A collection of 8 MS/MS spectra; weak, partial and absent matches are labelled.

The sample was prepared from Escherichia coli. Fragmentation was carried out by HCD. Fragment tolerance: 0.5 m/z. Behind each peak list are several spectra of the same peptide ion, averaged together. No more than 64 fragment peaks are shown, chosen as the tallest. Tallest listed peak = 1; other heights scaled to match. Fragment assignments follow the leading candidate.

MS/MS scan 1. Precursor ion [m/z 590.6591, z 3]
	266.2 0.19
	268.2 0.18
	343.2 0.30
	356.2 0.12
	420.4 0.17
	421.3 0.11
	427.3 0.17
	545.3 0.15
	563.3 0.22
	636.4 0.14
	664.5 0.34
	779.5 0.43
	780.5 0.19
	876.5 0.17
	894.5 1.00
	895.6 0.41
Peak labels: 664.5 y6, 779.5 y7, 894.5 y8, 343.2 b3, 563.3 b5, 876.5 b8, 780.5 y7 13C, 895.6 y8 13C
Shortlist:
- TLQYGEALDDLL[+6.0201]TAIK	probable, 90%
Residues whose order the peaks leave open: T1-Q3, Y4-G5, E6-L8, L11-K16

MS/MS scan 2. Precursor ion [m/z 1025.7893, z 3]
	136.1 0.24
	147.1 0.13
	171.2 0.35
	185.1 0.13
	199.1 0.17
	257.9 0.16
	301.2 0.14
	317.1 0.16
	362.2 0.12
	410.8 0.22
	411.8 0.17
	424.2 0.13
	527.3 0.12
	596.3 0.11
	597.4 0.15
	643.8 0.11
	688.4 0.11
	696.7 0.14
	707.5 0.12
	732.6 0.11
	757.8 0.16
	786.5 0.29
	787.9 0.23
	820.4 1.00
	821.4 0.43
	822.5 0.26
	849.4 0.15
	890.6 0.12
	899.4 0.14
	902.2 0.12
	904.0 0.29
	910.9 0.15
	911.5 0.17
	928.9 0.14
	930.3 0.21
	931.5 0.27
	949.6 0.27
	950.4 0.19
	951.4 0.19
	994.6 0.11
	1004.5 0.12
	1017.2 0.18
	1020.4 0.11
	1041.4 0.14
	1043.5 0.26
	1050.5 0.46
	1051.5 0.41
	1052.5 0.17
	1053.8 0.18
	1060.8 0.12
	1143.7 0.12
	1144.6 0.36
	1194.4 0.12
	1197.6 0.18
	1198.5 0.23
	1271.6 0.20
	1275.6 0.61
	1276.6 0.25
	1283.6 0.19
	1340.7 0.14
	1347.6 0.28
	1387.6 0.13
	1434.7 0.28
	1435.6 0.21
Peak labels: 147.1 y1, 820.4 y7, 410.8 y7^2, 949.6 y8, 1050.5 y9, 1197.6 y10, 1017.2 y18^2, 199.1 b2, 362.2 b3, 930.3 b8, 1043.5 b9, 1271.6 b11, 786.5 b14^2, 1004.5 b18-H2O^2, 171.2 a2, 136.1 Y immonium, 821.4 y7 13C, 950.4 y8 13C
Shortlist:
- VVYMENGHIVEQGDASC[+45.9877]FTEPQTEAFK	probable, 90%
Residues whose order the peaks leave open: M4-H8, V10-E11, Q12-D14, A15-C17, P21-F26

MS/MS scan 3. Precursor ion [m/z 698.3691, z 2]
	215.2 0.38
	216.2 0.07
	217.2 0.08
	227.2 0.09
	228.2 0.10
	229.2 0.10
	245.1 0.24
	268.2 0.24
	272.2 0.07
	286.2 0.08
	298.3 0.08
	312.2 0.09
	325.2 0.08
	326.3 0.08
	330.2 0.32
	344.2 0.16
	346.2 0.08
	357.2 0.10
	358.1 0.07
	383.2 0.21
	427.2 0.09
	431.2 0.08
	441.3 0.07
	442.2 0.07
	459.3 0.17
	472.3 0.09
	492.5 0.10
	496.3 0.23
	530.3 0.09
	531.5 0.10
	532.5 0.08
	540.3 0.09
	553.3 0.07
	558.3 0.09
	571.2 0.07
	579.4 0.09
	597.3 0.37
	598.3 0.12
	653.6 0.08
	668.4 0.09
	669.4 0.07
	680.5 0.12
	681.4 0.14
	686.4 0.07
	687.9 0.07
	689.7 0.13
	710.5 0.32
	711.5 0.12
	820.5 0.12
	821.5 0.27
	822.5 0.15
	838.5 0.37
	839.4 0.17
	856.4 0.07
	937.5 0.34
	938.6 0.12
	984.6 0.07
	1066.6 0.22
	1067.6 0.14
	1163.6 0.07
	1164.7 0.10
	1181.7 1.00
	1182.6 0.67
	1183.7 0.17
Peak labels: 496.3 y4, 597.3 y5, 710.5 y6, 838.5 y7, 937.5 y8, 1066.6 y9, 1181.7 y10, 215.2 b2, 330.2 b3, 459.3 b4, 558.3 b5, 686.4 b6, 245.1 y2-NH3, 579.4 y5-H2O, 820.5 y7-H2O, 821.5 y7-NH3, 1163.6 y10-H2O, 312.2 b3-H2O, 441.3 b4-H2O, 540.3 b5-H2O, 668.4 b6-H2O, 431.2 a4, 530.3 a5, 689.7 precursor-H2O^2, 598.3 y5 13C, 711.5 y6 13C, 822.5 y7-NH3 13C, 839.4 y7 13C, 938.6 y8 13C, 1067.6 y9 13C, 1182.6 y10 13C
Shortlist:
- TLDEVQLTL[+6.0201]DDK	secure, 99%
Residues whose order the peaks leave open: T1-L2, L9-K12

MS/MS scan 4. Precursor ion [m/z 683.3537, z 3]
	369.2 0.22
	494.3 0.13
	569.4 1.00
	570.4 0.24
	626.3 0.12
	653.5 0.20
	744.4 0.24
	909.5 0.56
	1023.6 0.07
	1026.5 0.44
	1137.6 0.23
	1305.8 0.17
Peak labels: 909.5 y8, 1137.6 y10, 569.4 y10^2, 1305.8 y12, 653.5 y12^2, 1026.5 b10, 744.4 y14-H2O^2
Shortlist:
- WVEAGEAPADINL[+6.0201]LGEMVK	uncertain, 60%

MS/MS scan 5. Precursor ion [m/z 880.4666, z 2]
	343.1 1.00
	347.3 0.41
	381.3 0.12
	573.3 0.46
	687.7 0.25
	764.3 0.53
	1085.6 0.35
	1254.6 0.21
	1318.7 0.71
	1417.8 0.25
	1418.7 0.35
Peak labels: 347.3 y3, 1318.7 y12, 1417.8 y13, 343.1 b3
Shortlist:
- TIQVSM[+15.9949]VQGDIPQSLK	uncertain, 60%

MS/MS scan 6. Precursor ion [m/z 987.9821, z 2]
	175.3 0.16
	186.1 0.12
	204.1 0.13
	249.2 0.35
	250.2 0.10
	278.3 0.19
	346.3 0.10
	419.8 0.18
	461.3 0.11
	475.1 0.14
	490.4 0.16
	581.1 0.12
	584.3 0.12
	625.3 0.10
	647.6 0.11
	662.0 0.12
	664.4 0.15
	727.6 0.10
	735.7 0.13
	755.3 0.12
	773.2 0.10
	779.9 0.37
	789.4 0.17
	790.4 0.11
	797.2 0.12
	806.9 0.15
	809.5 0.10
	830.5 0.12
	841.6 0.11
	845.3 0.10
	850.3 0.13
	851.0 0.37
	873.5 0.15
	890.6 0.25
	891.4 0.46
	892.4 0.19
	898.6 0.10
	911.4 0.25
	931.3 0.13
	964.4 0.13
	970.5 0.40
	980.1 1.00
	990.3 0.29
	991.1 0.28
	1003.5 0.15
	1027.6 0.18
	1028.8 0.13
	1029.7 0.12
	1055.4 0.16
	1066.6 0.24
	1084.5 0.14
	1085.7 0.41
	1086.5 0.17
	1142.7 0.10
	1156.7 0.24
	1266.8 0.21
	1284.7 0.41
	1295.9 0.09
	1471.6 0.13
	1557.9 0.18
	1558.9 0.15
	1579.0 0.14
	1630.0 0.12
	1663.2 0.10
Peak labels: 175.3 y1, 789.4 y7, 890.6 y8, 1027.6 y9, 1084.5 y10, 735.7 y13^2, 850.3 y16^2, 891.4 b8, 1085.7 b10, 1066.6 y10-H2O, 1266.8 y12-NH3, 249.2 a2, 664.4 a6, 873.5 b8-H2O or y8-NH3, 790.4 y7 13C, 892.4 b8 13C, 1028.8 y9 13C, 1086.5 b10 13C
Shortlist:
- YLAASWQAGHTGSGLHYR	probable, 90%
Residues whose order the peaks leave open: Y1-L2, A3-S5, W6-A8, G12-Y17

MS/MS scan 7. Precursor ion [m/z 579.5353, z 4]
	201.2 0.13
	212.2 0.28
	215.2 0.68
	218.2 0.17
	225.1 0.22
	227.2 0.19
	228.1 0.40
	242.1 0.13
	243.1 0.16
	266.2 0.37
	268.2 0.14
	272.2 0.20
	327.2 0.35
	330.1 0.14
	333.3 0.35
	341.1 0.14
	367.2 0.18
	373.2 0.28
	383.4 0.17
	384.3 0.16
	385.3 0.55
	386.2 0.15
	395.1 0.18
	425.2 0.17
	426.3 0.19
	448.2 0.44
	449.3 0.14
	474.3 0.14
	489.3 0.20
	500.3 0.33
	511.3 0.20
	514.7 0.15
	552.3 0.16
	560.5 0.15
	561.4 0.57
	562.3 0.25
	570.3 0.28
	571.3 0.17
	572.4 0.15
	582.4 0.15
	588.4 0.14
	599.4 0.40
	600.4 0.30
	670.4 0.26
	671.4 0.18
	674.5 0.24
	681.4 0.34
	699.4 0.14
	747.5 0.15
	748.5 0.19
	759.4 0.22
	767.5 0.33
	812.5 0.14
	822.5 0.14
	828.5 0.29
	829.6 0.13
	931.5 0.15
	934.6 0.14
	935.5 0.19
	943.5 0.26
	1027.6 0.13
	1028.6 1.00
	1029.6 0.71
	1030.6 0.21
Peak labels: 272.2 y2, 385.3 y3, 500.3 y4, 599.4 y5, 670.4 y6, 767.5 y7, 228.1 b2, 327.2 b3, 426.3 b4, 759.4 b7, 582.4 y5-NH3, 386.2 y3 13C
Shortlist:
- VQVVMSDMAPNMSGTPAVDIPR	secure, 99%
Residues whose order the peaks leave open: V1-Q2, M5-D7, M8-T15, P21-R22

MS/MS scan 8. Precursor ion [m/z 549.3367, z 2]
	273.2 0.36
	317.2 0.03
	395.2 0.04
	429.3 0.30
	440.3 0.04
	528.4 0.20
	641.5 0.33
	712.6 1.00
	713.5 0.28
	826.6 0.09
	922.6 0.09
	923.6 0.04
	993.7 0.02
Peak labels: 429.3 y3, 528.4 y4, 641.5 y5, 712.6 y6, 273.2 b3, 922.6 y8-NH3, 993.7 y9-NH3, 440.3 b5-NH3, 713.5 y6 13C
Shortlist:
- SANIALVL[+6.0201]YK	secure, 99%
Residues whose order the peaks leave open: S1-N3, L8-K10